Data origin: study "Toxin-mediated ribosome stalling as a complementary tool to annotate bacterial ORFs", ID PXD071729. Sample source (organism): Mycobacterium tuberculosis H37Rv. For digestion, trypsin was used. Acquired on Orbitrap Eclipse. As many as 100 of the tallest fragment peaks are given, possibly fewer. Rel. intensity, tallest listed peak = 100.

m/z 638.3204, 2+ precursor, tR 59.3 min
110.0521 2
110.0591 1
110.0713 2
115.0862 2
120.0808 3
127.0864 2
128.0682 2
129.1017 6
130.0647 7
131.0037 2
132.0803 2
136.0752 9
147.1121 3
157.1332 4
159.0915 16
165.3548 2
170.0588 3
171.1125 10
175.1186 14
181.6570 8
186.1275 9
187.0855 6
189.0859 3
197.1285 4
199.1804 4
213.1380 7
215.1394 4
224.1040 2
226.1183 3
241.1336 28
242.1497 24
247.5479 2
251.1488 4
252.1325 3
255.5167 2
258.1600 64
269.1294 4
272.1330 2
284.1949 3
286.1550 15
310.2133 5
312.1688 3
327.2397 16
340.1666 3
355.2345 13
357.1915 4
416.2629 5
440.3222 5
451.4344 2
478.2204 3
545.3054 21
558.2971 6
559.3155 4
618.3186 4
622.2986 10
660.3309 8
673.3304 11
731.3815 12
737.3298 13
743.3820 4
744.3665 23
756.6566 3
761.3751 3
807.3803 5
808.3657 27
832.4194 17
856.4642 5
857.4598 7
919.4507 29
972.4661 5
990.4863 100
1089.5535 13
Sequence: WVASTADEGALR (99%)
Chemical formula: C55H86N16O19
Monoisotopic mass: 1274.6255 Da
Precursor error: +0.6 ppm
Matched intensity: 51%
Organism: Mycobacterium tuberculosis
Neutral mass: 1274.626 Da
Order not fixed by the main ion series: T5-A6, G9-L11
Peak assignments:
| m/z | ion |
|---|---|
| 159.0915 | immonium W |
| 171.1125 | int VA |
| 175.1186 | y1 |
| 189.0859 | int ST |
| 242.1497 | int GAL |
| 258.1600 | a2 |
| 286.1550 | b2 |
| 357.1915 | b3 |
| 416.2629 | y4 |
| 545.3054 | y5 |
| 660.3309 | y6 |
| 832.4194 | y8 |
| 919.4507 | y9 |
| 972.4661 | y10-H2O |
| 990.4863 | y10 |
| 1089.5535 | y11 |